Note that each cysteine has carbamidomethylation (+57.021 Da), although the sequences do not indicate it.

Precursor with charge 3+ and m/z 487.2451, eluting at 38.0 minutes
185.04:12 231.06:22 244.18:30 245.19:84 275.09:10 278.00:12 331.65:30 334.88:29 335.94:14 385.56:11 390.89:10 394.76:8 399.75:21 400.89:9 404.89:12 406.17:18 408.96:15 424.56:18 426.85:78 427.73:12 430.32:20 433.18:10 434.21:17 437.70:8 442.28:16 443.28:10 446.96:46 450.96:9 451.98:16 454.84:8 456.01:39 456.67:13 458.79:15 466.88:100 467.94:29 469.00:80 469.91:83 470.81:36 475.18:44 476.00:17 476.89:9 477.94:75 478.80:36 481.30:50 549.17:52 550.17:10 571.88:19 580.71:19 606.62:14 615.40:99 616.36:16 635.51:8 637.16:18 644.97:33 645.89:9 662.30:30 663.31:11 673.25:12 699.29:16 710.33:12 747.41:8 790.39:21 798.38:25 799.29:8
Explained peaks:
231.06  b2
399.75  b8^2
434.21  y3
456.01  b9^2
481.30  parent-H2O^3
549.17  y4
550.17  y4+i
571.88  y10^2
615.40  y11^2
662.30  y5
663.31  y5+i
699.29  b7
798.38  b8
799.29  b8+i
Match: DDSGKPVVLDCVR
Certainty: almost certain
Share of listed intensity explained: 25%; Bonds covered: 6 of 12; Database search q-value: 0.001; Precursor neutral mass: 1458.713 Da; Order taken from the database: G4-V7, C11-R13

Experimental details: Proteolysis: trypsin. Precursors were fragmented using CID. MS2 resolution: low (0.5 m/z tolerance).